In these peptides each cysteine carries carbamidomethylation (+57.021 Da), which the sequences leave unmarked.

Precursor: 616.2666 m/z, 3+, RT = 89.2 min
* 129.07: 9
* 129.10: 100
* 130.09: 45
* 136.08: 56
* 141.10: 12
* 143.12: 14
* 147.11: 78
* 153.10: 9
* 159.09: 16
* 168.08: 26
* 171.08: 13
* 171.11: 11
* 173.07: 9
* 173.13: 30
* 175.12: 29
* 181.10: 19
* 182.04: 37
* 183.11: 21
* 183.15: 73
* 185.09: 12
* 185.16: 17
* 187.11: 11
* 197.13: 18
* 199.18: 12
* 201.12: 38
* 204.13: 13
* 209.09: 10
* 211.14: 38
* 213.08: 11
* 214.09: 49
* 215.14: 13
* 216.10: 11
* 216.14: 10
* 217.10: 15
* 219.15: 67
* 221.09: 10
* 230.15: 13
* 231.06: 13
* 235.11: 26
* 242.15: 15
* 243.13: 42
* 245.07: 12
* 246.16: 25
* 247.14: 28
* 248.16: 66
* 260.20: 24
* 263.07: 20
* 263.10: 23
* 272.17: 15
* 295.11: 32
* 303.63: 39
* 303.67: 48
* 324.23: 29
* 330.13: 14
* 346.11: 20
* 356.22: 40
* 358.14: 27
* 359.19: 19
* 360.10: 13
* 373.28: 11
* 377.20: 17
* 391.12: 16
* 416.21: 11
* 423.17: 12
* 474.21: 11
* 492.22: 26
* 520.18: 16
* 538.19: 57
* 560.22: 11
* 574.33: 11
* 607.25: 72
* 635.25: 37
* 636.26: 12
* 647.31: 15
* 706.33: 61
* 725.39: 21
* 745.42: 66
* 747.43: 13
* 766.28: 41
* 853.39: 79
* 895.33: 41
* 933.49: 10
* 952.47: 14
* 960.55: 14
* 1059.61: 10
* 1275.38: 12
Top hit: FM[+15.9949]QDPMEVFVDDETK, 99%
Precursor error: -1.2 ppm
Share of listed intensity explained: 39%
Cleavages seen: 13 of 14
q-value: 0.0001
Protein match: ATP-dependent RNA helicase DDX39A (DDX39A, O00148)
Protein positions: 241-255
Annotation:
- y(1)-H2O+, 129.10
- y(1)-NH3+, 130.09
- y(1)+, 147.11
- y(2)-H2O+, 230.15
- y(2)+, 248.16
- b(2)+, 295.11
- int. VDD, 330.13
- int. PME, 358.14
- y(3)-H2O+, 359.19
- y(3)+, 377.20
- int. M[+15.9949]QD, 391.12
- b(3)+, 423.17
- y(4)+, 492.22
- b(4)-H2O+, 520.18
- b(4)+, 538.19
- y(5)+, 607.25
- b(5)+, 635.25
- y(6)+, 706.33
- b(6)+, 766.28
- y(7)+, 853.39
- b(7)+, 895.33
- y(8)+, 952.47

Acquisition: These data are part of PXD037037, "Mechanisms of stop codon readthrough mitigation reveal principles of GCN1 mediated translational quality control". Species listed for the study: Caenorhabditis elegans and Homo sapiens. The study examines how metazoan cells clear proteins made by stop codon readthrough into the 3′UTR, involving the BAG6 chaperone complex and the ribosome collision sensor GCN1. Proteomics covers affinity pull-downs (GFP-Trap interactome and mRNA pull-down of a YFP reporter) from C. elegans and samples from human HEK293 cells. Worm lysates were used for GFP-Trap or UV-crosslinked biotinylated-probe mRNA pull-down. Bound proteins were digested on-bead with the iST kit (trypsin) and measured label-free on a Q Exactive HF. Enzymatic digestion was performed using trypsin. The fragmentation method was HCD, and the measurements were made on Q Exactive HF.